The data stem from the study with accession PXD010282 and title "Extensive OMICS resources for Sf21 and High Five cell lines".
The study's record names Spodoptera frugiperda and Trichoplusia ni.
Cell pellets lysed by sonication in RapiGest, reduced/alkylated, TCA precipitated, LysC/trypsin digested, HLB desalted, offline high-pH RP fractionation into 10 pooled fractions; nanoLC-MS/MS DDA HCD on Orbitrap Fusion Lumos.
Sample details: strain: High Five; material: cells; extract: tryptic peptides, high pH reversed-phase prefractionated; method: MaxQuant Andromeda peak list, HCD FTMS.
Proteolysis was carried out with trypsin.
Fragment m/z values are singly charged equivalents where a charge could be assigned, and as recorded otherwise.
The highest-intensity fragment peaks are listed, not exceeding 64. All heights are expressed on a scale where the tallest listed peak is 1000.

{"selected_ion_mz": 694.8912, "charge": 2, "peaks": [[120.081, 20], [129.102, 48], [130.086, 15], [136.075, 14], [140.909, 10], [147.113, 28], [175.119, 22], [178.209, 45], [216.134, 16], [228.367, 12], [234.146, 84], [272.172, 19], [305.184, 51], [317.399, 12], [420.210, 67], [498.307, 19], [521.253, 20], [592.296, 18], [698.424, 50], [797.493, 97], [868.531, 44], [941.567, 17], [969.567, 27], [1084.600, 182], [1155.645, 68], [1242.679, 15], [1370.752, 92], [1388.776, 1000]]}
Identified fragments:
ion	m/z
y1-H2O	129.102
y1-NH3	130.086
y1	147.113
y2-H2O	216.134
y2	234.146
y3	305.184
y4	420.210
b4	498.307
y5	521.253
y6	592.296
b6	698.424
b7	797.493
b8	868.531
b9	969.567
b10	1084.600
b11	1155.645
b12	1242.679
prec	1388.776
Leading candidate: LRIDSIVATN(deam)ASK (confidence 99%)
Formula: C59H105N17O21; Calculated monoisotopic mass: 1387.7671 Da; Mass error: +0.5 ppm; Explained intensity: 88%; Bonds covered: 8 of 12; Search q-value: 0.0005; Observed mass: 1387.768 Da; Residues the ladder does not order: L1-D4, S5-I6